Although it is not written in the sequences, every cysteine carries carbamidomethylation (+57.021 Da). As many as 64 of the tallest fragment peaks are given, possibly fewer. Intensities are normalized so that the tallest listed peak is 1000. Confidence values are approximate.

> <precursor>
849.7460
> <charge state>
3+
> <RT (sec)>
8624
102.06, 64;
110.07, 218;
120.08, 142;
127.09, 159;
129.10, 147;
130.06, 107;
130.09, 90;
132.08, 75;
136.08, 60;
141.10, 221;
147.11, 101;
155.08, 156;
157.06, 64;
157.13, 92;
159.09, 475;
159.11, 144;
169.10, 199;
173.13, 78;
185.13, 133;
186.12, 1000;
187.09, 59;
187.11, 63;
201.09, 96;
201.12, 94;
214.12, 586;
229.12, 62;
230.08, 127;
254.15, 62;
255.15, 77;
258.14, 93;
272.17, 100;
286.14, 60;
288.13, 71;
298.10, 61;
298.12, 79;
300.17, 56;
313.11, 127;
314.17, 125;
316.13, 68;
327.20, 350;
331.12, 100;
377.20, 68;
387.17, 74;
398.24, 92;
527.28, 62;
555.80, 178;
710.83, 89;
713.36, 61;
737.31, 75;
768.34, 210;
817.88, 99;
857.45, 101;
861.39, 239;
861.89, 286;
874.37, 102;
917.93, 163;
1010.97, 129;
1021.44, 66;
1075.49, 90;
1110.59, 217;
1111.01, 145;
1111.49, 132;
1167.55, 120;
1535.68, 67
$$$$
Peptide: NVLAEWLSVN(+0.98)GLTQFHCAETEK
Match confidence: 0.98
Next best: none close
Modifications: deamidation on N10
Monoisotopic mass: 2546.2111 Da
Precursor mass error: +2.0 ppm
Explained intensity: 77%
Backbone bonds with an ion: 14 of 21
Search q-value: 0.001
From protein: 2,3-bisphosphoglycerate-independent phosphoglycerate mutase (ipgm-1, Q4VWF8)
Protein positions: 313-334
Organism: Brugia malayi
Neutral mass: 2546.216 Da
Order not shown by the fragments: N1-V2, G11-Q14, C17-E19, T20-E21
What each peak is:
y1: 147.11
y3: 377.20
y6: 737.31
y7: 874.37
y8: 1021.44
y12 2+: 710.83
y13: 1535.68
y13 2+: 768.34
y14 2+: 817.88
y15 2+: 861.39
y16 2+: 917.93
y17 2+: 1010.97
y18 2+: 1075.49
y19 2+: 1111.01
y20 2+: 1167.55
b2: 214.12
b3: 327.20
b4: 398.24
b5: 527.28
b6: 713.36
y1-H2O: 129.10
y1-NH3: 130.09
y2-H2O: 258.14
a2: 186.12
internal LA-CO: 157.13
internal SV-CO: 159.11
internal SV-H2O: 169.10
internal LS-CO: 173.13
internal LA: 185.13
internal SV: 187.11
internal AE: 201.09
internal LS: 201.12
internal WL-CO: 272.17
internal N(+0.98)GL: 286.14
internal EW-CO: 288.13
internal HC: 298.10
internal EW-H2O: 298.12
internal WL: 300.17
internal LAE: 314.17
internal EW: 316.13
internal AEW: 387.17
E immonium: 102.06
H immonium: 110.07
F immonium: 120.08
W immonium: 159.09
y15 2+ isotope: 861.89

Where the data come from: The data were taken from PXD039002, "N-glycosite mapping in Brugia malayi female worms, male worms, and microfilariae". The sample derives from Brugia malayi. Sample conditions: material: microfilariae; time: microfilariae; treatment: PNGase F deglycosylation in 18O water; extract: total tryptic peptides (no enrichment). The peptides come from proteins digested with trypsin. Instrument used: Q Exactive. Fragmentation used: HCD.